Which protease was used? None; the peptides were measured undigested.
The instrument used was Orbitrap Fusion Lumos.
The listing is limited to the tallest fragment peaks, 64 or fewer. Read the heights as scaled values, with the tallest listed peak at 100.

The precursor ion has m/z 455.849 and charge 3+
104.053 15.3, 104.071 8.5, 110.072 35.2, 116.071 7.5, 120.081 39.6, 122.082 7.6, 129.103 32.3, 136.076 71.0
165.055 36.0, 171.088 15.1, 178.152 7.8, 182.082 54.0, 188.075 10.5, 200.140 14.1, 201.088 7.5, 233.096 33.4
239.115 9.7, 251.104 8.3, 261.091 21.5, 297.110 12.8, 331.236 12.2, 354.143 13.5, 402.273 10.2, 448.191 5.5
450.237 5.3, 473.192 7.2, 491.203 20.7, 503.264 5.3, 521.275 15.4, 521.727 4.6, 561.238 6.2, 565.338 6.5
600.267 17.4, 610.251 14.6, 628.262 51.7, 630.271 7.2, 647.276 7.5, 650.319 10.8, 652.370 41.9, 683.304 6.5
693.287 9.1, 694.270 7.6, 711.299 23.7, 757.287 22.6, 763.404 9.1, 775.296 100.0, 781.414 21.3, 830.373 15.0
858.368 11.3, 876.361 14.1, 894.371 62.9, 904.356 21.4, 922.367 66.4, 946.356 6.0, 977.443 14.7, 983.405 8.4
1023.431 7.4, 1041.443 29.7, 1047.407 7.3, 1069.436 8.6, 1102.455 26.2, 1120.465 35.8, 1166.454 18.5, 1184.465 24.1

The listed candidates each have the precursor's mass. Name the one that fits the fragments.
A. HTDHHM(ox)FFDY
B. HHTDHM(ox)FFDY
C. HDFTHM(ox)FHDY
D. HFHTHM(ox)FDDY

A, peptide HTDHHM(ox)FFDY.

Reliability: 99%
Matched peaks: {"104.053": "M immonium", "110.072": "H immonium", "120.081": "F immonium", "136.076": "Y immonium", "182.082": "y1", "239.115": "b2", "297.110": "y2", "354.143": "b3", "473.192": "b4-H2O", "491.203": "b4", "600.267": "a5", "610.251": "b5-H2O", "628.262": "b5", "711.299": "b6-CH4SO", "757.287": "b6-H2O", "775.296": "b6", "858.368": "b7-CH4SO", "894.371": "a7", "904.356": "b7-H2O", "922.367": "b7", "1041.443": "a8", "1069.436": "b8", "1120.465": "b9-CH4SO", "1166.454": "b9-H2O", "1184.465": "b9"}
Further peaks fit a co-eluting peptide: MESYAKAL, 2+, precursor 456.73. Ions: b2 261.091, y3 331.236, y4 402.273, y5 565.338, y6 652.370, y7 781.414